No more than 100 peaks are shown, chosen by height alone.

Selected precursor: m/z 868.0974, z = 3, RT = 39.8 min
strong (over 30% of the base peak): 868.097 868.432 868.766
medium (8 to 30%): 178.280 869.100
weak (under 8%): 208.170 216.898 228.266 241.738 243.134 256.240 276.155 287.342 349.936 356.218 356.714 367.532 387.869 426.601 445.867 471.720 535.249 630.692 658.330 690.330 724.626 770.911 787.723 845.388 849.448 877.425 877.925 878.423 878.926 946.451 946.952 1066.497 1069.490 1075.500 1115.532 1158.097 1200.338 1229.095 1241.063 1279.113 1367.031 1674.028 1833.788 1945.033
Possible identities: {"LELVQEHPPVYLDGAHNEEGVEK": 0.90}
PTMs: none
Monoisotopic mass: 2601.2711 Da
Precursor mass error: -0.3 ppm
Bonds covered: 6 of 22
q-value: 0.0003
Organism: Bacillus subtilis
Neutral mass: 2601.270 Da
Residues whose order the peaks leave open: L1-E2, V4-H7, P8-D13, G14-N17, E18-V21, E22-K23
Assignments:
| m/z | ion |
|---|---|
| 276.16 | y2 |
| 690.33 | y6 |
| 1069.49 | y10 |
| 535.25 | y10^2 |
| 877.43 | y16^2 |
| 243.13 | b2 |
| 356.22 | b3 |
| 849.45 | b7 |
| 1115.53 | y20-17^2 |
| 868.10 | prec^3 |
| 868.43 | prec^3 13C |
| 868.77 | prec^3 13C2 |
| 869.10 | prec^3 13C3 |
| 877.93 | y16^2 13C |
| 878.42 | y16^2 13C2 |
| 878.93 | y16^2 13C3 |

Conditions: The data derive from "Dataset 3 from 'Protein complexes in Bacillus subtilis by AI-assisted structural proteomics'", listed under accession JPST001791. Sample: Bacillus subtilis subsp. subtilis str. 168. The sample: strain: 168; material: cells, soluble proteome; treatment: in-cell crosslinking with DSSO; extract: crosslinked peptides enriched by cation exchange and size exclusion chromatography. Proteins were cut into peptides with trypsin. Measured on Orbitrap Fusion Lumos.